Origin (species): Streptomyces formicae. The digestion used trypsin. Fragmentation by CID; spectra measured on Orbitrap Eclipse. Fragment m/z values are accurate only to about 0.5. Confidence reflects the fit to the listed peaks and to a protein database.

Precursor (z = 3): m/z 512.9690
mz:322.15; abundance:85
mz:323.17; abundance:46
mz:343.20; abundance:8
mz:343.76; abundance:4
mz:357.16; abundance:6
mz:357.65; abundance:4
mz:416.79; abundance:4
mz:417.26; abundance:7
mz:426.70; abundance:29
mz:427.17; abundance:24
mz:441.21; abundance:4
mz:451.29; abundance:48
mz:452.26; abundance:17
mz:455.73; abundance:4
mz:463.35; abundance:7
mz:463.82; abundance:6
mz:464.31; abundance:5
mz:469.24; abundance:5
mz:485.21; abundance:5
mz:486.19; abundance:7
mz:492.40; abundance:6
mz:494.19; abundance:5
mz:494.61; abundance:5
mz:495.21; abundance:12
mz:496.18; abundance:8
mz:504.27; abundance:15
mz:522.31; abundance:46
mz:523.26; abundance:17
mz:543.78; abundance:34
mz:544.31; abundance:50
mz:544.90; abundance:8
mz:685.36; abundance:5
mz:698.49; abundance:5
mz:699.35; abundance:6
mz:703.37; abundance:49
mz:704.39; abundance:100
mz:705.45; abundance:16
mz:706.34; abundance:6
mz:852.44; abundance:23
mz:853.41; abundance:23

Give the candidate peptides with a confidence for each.
(tmtpro)-SAIEFYAK(tmtpro) (confident)

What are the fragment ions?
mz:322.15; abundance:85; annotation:?
mz:323.17; abundance:46; annotation:?
mz:343.20; abundance:8; annotation:y3++
mz:343.76; abundance:4; annotation:?
mz:357.16; abundance:6; annotation:?
mz:357.65; abundance:4; annotation:?
mz:416.79; abundance:4; annotation:y4++
mz:417.26; abundance:7; annotation:?
mz:426.70; abundance:29; annotation:b5++
mz:427.17; abundance:24; annotation:?
mz:441.21; abundance:4; annotation:?
mz:451.29; abundance:48; annotation:y1
mz:452.26; abundance:17; annotation:y1 isotope
mz:455.73; abundance:4; annotation:?
mz:463.35; abundance:7; annotation:b2
mz:463.82; abundance:6; annotation:?
mz:464.31; abundance:5; annotation:?
mz:469.24; abundance:5; annotation:?
mz:485.21; abundance:5; annotation:?
mz:486.19; abundance:7; annotation:?
mz:492.40; abundance:6; annotation:?
mz:494.19; abundance:5; annotation:?
mz:494.61; abundance:5; annotation:?
mz:495.21; abundance:12; annotation:?
mz:496.18; abundance:8; annotation:?
mz:504.27; abundance:15; annotation:y2-H2O
mz:522.31; abundance:46; annotation:y2
mz:523.26; abundance:17; annotation:y2 isotope
mz:543.78; abundance:34; annotation:b7++
mz:544.31; abundance:50; annotation:?
mz:544.90; abundance:8; annotation:?
mz:685.36; abundance:5; annotation:y3
mz:698.49; abundance:5; annotation:?
mz:699.35; abundance:6; annotation:?
mz:703.37; abundance:49; annotation:?
mz:704.39; abundance:100; annotation:?
mz:705.45; abundance:16; annotation:?
mz:706.34; abundance:6; annotation:?
mz:852.44; abundance:23; annotation:b5
mz:853.41; abundance:23; annotation:?